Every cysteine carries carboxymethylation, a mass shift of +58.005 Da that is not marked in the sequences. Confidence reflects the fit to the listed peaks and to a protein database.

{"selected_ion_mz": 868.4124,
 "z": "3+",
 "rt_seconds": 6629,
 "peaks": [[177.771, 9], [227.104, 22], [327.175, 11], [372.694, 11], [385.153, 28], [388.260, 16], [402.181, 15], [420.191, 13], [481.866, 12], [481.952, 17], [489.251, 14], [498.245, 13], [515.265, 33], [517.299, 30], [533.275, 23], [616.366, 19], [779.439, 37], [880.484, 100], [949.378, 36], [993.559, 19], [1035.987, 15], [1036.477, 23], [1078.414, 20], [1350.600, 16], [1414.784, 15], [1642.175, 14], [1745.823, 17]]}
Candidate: GNFTLPEVAECFDEITYVELQK
Confidence: strong
Modified residues: only the fixed ones | Molecular formula: C117H175N25O40S | Precursor error: +0.2 ppm | Share of listed intensity explained: 60% | Bond coverage: 9 of 21 | Observed mass: 2602.215 Da | Order not shown by the fragments: G1-T4, P6-V8, A9-E14, L20-K22
Peaks accounted for:
388.260 → y3
517.299 → y4
616.366 → y5
779.439 → y6
880.484 → y7
993.559 → y8
1745.823 → y14
1035.987 → y17++
420.191 → b4
533.275 → b5
402.181 → b4-H2O
515.265 → b5-H2O
227.104 → int. PE

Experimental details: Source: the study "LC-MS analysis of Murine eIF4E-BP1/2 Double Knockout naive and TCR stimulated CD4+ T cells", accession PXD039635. The sample analysed here came from Mus musculus. Proteomes of naive CD4+ T cells from eIF4E-BP1/2 double knockout and wild type mice are compared before and after 48 h TCR stimulation. The design tests the effect of loss of the eIF4E-binding proteins and of T cell stimulation. Recorded for this sample: material: CD4+ T cells. Proteolysis: trypsin. Recorded on Orbitrap Fusion.